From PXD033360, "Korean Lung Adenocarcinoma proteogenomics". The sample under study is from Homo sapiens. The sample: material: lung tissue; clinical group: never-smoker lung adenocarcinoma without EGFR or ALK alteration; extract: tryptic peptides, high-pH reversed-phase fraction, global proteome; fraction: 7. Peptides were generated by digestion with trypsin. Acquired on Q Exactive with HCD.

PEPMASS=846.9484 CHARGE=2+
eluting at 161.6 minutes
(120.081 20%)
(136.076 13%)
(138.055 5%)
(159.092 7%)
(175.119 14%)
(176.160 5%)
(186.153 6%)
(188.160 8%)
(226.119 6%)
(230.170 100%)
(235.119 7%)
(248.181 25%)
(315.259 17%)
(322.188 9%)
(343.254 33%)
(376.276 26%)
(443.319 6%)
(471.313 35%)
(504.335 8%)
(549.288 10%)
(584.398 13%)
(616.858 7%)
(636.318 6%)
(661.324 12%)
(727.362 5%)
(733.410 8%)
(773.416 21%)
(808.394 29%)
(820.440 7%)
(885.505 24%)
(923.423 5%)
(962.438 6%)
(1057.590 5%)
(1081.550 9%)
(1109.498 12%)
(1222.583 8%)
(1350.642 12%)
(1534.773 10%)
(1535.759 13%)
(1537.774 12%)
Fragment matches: y2 = 322.188; y7 = 808.394; y8 = 923.423; y9 = 1109.498; y10 = 1222.583; y11 = 1350.642; b1 = 343.254; b2 = 471.313; b3 = 584.398; b5 = 885.505; b7 = 1057.590; a1 = 315.259; a2 = 443.319; F immonium = 120.081; W immonium = 159.092; intact tag = 230.170
Candidate: [TMT6plex]-LQIWDTAGQERF (low, 40%); else [TMT6plex]-LQLWDTAGQERF (low, 40%); else [TMT6plex]-IQLWDTAGQERF (very low, 15%)
The I/L forms fit the peaks equally well.
Measured neutral mass: 1691.882 Da